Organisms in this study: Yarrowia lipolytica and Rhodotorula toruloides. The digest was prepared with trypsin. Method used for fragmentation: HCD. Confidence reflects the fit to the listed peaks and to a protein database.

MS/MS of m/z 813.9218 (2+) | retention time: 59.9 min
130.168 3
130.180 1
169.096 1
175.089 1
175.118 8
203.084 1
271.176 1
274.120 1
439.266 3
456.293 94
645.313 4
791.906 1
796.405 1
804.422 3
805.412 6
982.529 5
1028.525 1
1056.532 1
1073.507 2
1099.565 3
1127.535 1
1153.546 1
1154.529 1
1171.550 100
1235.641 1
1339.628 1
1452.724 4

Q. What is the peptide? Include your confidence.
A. MAATNRPNSIDPALR
ID confidence: 0.99
Other contenders: n/a

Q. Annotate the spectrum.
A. 175.12: y_1, 456.29: y_4, 982.53: y_9, 203.08: b_2, 274.12: b_3, 645.31: b_6, 1056.53: b_10, 1171.55: b_11, 1339.63: b_13, 1452.72: b_14, 271.18: y_2-NH3, 439.27: y_4-NH3, 1235.64: y_11-NH3, 1153.55: b_11-H2O, 1154.53: b_11-NH3, 175.09: a_2, 1028.53: a_10, 805.41: prec-NH3++, 169.10: internal PA

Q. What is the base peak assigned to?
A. It is b_11 at m/z 1171.550: the first 11 residues (MAATNRPNSID), charge 1+.

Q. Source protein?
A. RHTO0S01e14246g1_1 (RHTO0S_01e14246g, A0A061AEV6, Rhodotorula toruloides), residues 346 to 360 (not unique: other genes encoding it, 2).

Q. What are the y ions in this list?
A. y1, y4 and y9.